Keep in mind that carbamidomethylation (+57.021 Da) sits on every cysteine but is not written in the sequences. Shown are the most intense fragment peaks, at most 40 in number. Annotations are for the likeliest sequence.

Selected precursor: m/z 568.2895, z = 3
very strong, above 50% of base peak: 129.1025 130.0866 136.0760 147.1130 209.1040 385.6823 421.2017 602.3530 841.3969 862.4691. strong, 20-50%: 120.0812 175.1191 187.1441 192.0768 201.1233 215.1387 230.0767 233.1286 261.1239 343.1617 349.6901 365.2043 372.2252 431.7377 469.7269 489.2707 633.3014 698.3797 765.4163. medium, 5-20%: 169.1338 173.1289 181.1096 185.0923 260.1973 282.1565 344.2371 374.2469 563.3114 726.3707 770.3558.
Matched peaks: 129.1025 (y1-18); 130.0866 (y1-17); 136.0760 (imm Y); 147.1130 (y1); 181.1096 (a2); 209.1040 (b2); 230.0767 (int DN); 233.1286 (int PY-28); 260.1973 (y2); 261.1239 (int PY); 282.1565 (b5^2+); 343.1617 (int LDN); 365.2043 (b3); 421.2017 (b7^2+); 431.7377 (y7^2+); 469.7269 (b8^2+); 489.2707 (y4); 563.3114 (b5); 602.3530 (y5); 698.3797 (a6); 726.3707 (b6); 765.4163 (y6); 841.3969 (b7); 862.4691 (y7)
Proposed peptide: AHRPTYDPYLDNLK
Match confidence: 99%
Molecular formula: C77H115N21O23
Theoretical neutral mass: 1701.8475 Da
Share of listed intensity explained: 70%
Protein match: SHSP domain-containing protein (hsp-25, Q17849)
Protein's organism: Caenorhabditis elegans
Precursor neutral mass: 1701.847 Da
Cleavage: one end was not made by the enzyme

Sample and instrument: The study covers Caenorhabditis elegans and Homo sapiens. Protease used: trypsin. Setup: Q Exactive HF, HCD.